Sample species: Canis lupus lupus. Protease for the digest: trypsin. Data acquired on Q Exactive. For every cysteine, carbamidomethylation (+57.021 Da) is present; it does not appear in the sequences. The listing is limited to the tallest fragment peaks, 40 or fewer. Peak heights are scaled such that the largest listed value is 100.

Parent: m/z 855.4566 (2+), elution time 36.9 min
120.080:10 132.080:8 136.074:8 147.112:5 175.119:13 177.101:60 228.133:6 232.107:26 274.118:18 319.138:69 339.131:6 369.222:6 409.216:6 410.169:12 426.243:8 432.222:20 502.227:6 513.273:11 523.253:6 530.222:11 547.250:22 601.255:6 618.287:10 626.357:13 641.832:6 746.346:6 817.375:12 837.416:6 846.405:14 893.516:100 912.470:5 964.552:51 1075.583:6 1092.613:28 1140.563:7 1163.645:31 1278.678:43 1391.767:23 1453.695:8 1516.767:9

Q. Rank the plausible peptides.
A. GFNLDAQAPAVLSGPPR
How sure: secure

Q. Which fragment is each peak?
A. y1+ +R (175.119) | y3+ +PP (369.222) | y4+ +G (426.243) | y5+ +S (513.273) | y6+ +L (626.357) | y9+ +PAV (893.516) | y10+ +A (964.552) | y11+ +Q (1092.613) | y12+ +A (1163.645) | y13+ +D (1278.678) | y14+ +L (1391.767) | b3+ +GFN (319.138) | b4+ +L (432.222) | b5+ +D (547.250) | b6+ +A (618.287) | b7+ +Q (746.346) | b8+ +A (817.375) | y4-NH3+ (409.216) | y11-NH3+ (1075.583) | b5-NH3+ (530.222) | b6-NH3+ (601.255) | a2+ (177.101) | internal NL (228.133) | imm(F) (120.080)

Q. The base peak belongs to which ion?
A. The signal at m/z 893.516 corresponds to y9+, namely the last 9 residues (PAVLSGPPR), charge 1+.

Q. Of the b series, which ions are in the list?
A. b3, b4, b5, b6, b7 and b8.

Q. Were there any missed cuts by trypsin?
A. None were missed.